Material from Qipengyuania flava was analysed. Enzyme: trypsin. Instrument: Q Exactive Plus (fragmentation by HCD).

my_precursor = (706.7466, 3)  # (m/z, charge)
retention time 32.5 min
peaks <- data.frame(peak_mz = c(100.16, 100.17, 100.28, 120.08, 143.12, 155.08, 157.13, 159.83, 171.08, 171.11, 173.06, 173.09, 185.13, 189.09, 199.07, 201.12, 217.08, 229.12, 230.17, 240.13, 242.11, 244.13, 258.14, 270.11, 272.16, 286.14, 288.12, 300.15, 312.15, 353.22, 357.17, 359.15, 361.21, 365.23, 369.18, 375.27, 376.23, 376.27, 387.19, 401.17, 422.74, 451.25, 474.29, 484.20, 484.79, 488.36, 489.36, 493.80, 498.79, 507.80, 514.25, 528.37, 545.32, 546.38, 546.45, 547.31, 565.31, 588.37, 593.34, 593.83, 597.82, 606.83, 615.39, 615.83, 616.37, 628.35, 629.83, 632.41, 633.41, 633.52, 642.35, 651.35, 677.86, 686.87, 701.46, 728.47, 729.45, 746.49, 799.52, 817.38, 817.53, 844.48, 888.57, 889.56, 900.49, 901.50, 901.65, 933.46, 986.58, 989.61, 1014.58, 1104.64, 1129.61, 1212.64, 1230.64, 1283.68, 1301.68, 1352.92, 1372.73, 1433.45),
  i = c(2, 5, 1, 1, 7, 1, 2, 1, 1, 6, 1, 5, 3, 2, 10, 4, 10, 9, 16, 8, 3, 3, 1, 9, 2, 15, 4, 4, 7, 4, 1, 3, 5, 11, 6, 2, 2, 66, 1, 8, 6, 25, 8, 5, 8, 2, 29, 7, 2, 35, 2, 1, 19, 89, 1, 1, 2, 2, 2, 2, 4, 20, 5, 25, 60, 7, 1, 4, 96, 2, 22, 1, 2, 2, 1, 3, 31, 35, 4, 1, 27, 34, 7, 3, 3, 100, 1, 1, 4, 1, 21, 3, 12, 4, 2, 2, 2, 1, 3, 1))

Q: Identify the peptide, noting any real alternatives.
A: [TMT6plex]-MLAALDGIDTAALSGLK[TMT6plex]
Reliability: 0.99
Other possibilities: none

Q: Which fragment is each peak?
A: 143.12 internal-GI-CO; 155.08 internal-TA-H2O; 157.13 internal-LA-CO; 171.11 internal-GI; 173.06 internal-DG; 173.09 internal-TA; 185.13 internal-LA; 189.09 internal-DT-CO; 199.07 internal-DT-H2O; 201.12 internal-LS; 217.08 internal-DT; 229.12 internal-LD; 230.17 intact tag; 240.13 internal-LSG-H2O; 244.13 internal-TAA; 258.14 internal-LSG; 270.11 internal-DTA-H2O; 272.16 internal-ALS; 286.14 internal-LDG; 288.12 internal-DTA; 300.15 internal-ALD; 357.17 internal-ALDG; 359.15 internal-DTAA; 361.21 b1; 376.27 y1; 387.19 internal-GIDT; 401.17 internal-DGID; 474.29 b2; 489.36 y2; 528.37 y3-H2O; 545.32 b3; 546.38 y3; 588.37 a4; 616.37 b4; 633.41 y4; 729.45 b5; 746.49 y5; 799.52 y6-H2O; 817.53 y6; 844.48 b6; 888.57 y7; 901.50 b7; 986.58 a8; 989.61 y8; 1014.58 b8; 1104.64 y9; 1129.61 b9; 1212.64 b10-H2O; 1283.68 b11-H2O; 1301.68 b11; 1372.73 b12

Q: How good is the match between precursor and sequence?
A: The expected m/z is 706.7463, making the error +0.4 ppm.

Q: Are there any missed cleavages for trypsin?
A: Zero.

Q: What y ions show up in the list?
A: y1, y2, y3, y4, y5, y6, y7, y8 and y9.

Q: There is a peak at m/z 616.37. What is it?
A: Ion: b4. m/z: 616.37. Corresponds to the first 4 residues (MLAA), charge 1+.